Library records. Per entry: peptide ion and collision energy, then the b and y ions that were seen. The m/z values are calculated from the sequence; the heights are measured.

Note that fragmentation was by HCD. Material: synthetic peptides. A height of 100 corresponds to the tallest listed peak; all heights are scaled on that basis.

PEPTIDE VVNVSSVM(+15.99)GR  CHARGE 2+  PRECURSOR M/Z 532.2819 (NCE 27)
{175.119, 1} y1
{199.144, 39} b2
{232.140, 3} y2
{313.187, 51} b3
{376.192, 1} y7^2+
{379.176, 5} y3
{412.255, 11} b4
{433.213, 5} y8^2+
{478.244, 7} y4
{482.748, 6} y9^2+
{499.287, 3} b5
{565.276, 21} y5
{652.308, 100} y6
{751.377, 23} y7
{865.420, 73} y8
{964.488, 4} y9

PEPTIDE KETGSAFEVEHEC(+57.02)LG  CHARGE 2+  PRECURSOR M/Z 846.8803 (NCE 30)
{189.123, 11} y2
{258.145, 26} b2
{349.154, 30} y3
{359.193, 17} b3
{416.214, 6} b4
{475.235, 4} b9^2+
{478.197, 11} y4
{503.246, 9} b5
{560.242, 4} y9^2+
{574.283, 15} b6
{608.286, 52} b11^2+
{615.255, 63} y5
{672.807, 76} b12^2+
{721.352, 17} b7
{744.298, 39} y6
{752.822, 100} b13^2+
{809.364, 46} b14^2+
{843.367, 20} y7
{850.394, 20} b8
{949.463, 19} b9
{972.409, 17} y8
{1078.505, 37} b10
{1119.478, 20} y9
{1190.515, 15} y10
{1215.564, 22} b11
{1277.547, 9} y11
{1334.568, 9} y12
{1344.607, 11} b12
{1435.616, 22} y13

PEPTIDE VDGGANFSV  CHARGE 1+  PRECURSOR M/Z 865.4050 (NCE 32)
{118.086, 5} y1
{205.118, 27} y2
{215.103, 26} b2
{272.124, 18} b3
{329.146, 36} b4
{352.187, 21} y3
{400.183, 50} b5
{466.230, 15} y4
{514.226, 100} b6
{651.310, 9} y7
{661.294, 89} b7
{748.326, 17} b8
{766.337, 5} y8

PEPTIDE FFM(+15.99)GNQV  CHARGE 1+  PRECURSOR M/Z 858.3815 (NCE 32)
{246.145, 31} y2
{295.144, 93} b2
{360.188, 19} y3
{417.209, 8} y4
{442.180, 100} b3
{499.201, 37} b4
{564.245, 32} y5
{613.244, 69} b5
{711.313, 11} y6
{741.302, 37} b6

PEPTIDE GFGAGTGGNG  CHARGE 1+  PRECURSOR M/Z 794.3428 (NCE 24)
{190.082, 3} y2
{262.119, 5} b3
{304.125, 8} y4
{333.156, 8} b4
{390.177, 5} b5
{405.173, 42} y5
{462.194, 90} y6
{491.225, 34} b6
{533.231, 35} y7
{548.246, 17} b7
{590.253, 100} y8
{605.268, 19} b8
{719.311, 40} b9
{737.321, 7} y9

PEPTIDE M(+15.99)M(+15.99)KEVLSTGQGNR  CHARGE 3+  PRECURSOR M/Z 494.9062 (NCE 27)
{175.119, 4} y1
{237.625, 4} y4^2+
{266.135, 4} y5^2+
{276.611, 1} b4^2+
{295.078, 5} b2
{316.659, 16} y6^2+
{326.146, 9} b5^2+
{346.183, 43} y3
{360.175, 14} y7^2+
{382.688, 15} b6^2+
{416.717, 4} y8^2+
{423.173, 2} b3
{426.204, 6} b7^2+
{474.242, 29} y4
{476.728, 2} b8^2+
{531.263, 100} y5
{552.216, 10} b4
{569.268, 2} b10^2+
{594.820, 3} y11^2+
{632.311, 79} y6
{651.284, 48} b5
{719.343, 89} y7
{764.368, 24} b6
{832.427, 8} y8
{851.400, 8} b7

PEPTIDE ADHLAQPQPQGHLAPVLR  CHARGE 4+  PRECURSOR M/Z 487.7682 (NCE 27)
{175.119, 2} y1
{242.666, 2} y4^2+
{254.629, 2} b5^2+
{318.659, 4} b6^2+
{324.130, 6} b3
{363.217, 2} y10^3+
{367.185, 8} b7^2+
{403.256, 2} y7^2+
{431.214, 3} b8^2+
{431.767, 3} y8^2+
{437.214, 7} b4
{438.254, 9} y12^3+
{484.324, 10} y4
{495.796, 5} y9^2+
{508.251, 12} b5
{544.322, 100} y10^2+
{555.361, 8} y5
{636.310, 36} b6
{656.878, 9} y12^2+
{668.445, 6} y6
{733.363, 4} b7
{805.504, 2} y7
{862.526, 8} y8
{1087.637, 3} y10

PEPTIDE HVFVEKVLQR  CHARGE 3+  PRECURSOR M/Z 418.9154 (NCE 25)
{175.119, 19} y1
{237.135, 35} b2
{258.169, 8} y4^2+
{303.178, 23} y2
{322.216, 19} y5^2+
{384.203, 15} b3
{386.737, 4} y6^2+
{416.262, 100} y3
{420.242, 27} b7^2+
{436.272, 8} y7^2+
{476.784, 8} b8^2+
{483.271, 31} b4
{509.806, 58} y8^2+
{515.330, 73} y4
{559.340, 35} y9^2+
{612.314, 46} b5
{643.425, 15} y5
{740.409, 15} b6
{772.468, 12} y6

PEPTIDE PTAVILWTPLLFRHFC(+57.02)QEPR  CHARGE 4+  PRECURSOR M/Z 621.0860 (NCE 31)
{175.119, 2} y1
{199.108, 4} b2
{270.145, 7} b3
{272.172, 19} y2
{369.213, 16} b4
{377.182, 4} y8^3+
{401.214, 2} y3
{482.297, 18} b5
{529.273, 2} y4
{533.945, 20} y12^3+
{565.270, 2} y8^2+
{567.628, 5} y13^3+
{595.381, 18} b6
{638.804, 7} y9^2+
{689.304, 2} y5
{695.346, 18} y10^2+
{751.888, 13} y11^2+
{781.461, 3} b7
{800.414, 100} y12^2+
{836.372, 1} y6
{850.938, 16} y13^2+
{882.508, 2} b8
{943.978, 15} y14^2+
{973.431, 2} y7
{1000.520, 5} y15^2+
{1057.062, 3} y16^2+

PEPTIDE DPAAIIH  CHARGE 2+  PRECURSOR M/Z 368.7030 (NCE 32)
{156.077, 100} y1
{213.087, 14} b2
{269.161, 37} y2
{284.124, 11} b3
{311.190, 10} y6^2+
{355.161, 4} b4
{382.245, 8} y3
{453.282, 14} y4
{524.319, 18} y5

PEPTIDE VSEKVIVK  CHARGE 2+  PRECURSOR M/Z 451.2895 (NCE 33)
{147.113, 64} y1
{187.108, 16} b2
{246.181, 25} y2
{293.718, 2} y5^2+
{316.150, 2} b3
{358.239, 2} y6^2+
{359.265, 26} y3
{401.755, 87} y7^2+
{444.245, 57} b4
{458.334, 24} y4
{543.314, 36} b5
{656.398, 53} b6
{715.471, 38} y6
{755.466, 7} b7
{802.503, 100} y7

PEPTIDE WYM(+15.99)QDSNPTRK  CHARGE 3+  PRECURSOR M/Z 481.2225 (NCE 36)
{147.113, 13} y1
{251.161, 22} y4^2+
{303.214, 4} y2
{350.150, 4} b2
{404.262, 15} y3
{473.241, 4} y8^2+
{497.185, 10} b3
{501.314, 100} y4
{546.759, 5} y9^2+
{615.357, 14} y5
{625.244, 1} b4
{702.389, 18} y6
{817.416, 15} y7
{945.475, 13} y8